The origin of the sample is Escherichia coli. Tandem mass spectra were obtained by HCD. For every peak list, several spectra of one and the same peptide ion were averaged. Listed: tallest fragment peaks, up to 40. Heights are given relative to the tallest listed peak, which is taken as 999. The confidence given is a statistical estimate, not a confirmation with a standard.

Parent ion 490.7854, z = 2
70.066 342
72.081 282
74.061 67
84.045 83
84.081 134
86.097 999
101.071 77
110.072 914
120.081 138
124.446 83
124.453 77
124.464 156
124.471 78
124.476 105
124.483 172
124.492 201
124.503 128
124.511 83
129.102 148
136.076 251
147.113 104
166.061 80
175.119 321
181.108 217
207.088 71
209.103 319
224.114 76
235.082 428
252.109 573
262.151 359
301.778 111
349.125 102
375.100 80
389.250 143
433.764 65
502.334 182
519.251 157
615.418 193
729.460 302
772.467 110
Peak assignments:
| m/z | ion |
|---|---|
| 175.119 | y1 +R |
| 772.467 | y8 |
| 209.103 | b2 +HA |
| 181.108 | a2 |
| 72.081 | immonium V |
| 74.061 | immonium T |
| 86.097 | immonium L/I |
| 110.072 | immonium H |
Possible sequences:
* HAAAAIAVTR - 60%